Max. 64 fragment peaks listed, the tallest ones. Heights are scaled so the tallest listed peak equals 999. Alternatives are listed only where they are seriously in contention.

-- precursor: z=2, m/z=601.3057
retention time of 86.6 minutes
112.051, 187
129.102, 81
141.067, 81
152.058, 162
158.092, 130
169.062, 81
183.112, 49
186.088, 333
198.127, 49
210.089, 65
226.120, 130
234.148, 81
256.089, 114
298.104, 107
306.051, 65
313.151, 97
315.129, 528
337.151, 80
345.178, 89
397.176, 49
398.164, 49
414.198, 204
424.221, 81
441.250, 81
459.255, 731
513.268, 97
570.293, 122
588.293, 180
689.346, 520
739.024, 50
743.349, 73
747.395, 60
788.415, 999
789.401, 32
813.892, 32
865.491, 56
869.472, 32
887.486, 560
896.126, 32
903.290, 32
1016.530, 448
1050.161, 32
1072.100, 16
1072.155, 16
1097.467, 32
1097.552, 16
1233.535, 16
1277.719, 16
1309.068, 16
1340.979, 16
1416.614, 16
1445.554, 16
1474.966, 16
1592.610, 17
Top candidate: NAEVVTEPQSK, 99%
Calculated monoisotopic mass: 1200.5986 Da; Mass error: -1.5 ppm; Matched intensity: 79%; Bond coverage: 7 of 10; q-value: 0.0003; Protein: Photosynthetic NDH subunit of lumenal location 5, chloroplastic (PNSL5, Q9ASS6); Observed mass: 1200.597 Da; Specificity: one end was not made by the enzyme
Peak assignments:
112.051, 187 unknown
129.102, 81 y1-H2O
141.067, 81 unknown
152.058, 162 unknown
158.092, 130 a2
169.062, 81 b2-NH3
183.112, 49 unknown
186.088, 333 b2
198.127, 49 unknown
210.089, 65 unknown
226.120, 130 PQ internal
234.148, 81 y2
256.089, 114 unknown
298.104, 107 b3-NH3
306.051, 65 unknown
313.151, 97 PQS internal
315.129, 528 b3
337.151, 80 unknown
345.178, 89 y6 2+
397.176, 49 b4-NH3
398.164, 49 unknown
414.198, 204 b4
424.221, 81 unknown
441.250, 81 y4-H2O
459.255, 731 y4
513.268, 97 b5
570.293, 122 y5-H2O
588.293, 180 y5
689.346, 520 y6
739.024, 50 unknown
743.349, 73 b7
747.395, 60 unknown
788.415, 999 y7
789.401, 32 unknown
813.892, 32 unknown
865.491, 56 unknown
869.472, 32 y8-H2O
887.486, 560 y8
896.126, 32 unknown
903.290, 32 unknown
1016.530, 448 y9
1050.161, 32 unknown
1072.100, 16 unknown
1072.155, 16 unknown
1097.467, 32 unknown
1097.552, 16 unknown
1233.535, 16 unknown
1277.719, 16 unknown
1309.068, 16 unknown
1340.979, 16 unknown
1416.614, 16 unknown
1445.554, 16 unknown
1474.966, 16 unknown
1592.610, 17 unknown

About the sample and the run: The biological source of the sample is Arabidopsis thaliana. The protease here was trypsin. These spectra were measured on TripleTOF 5600.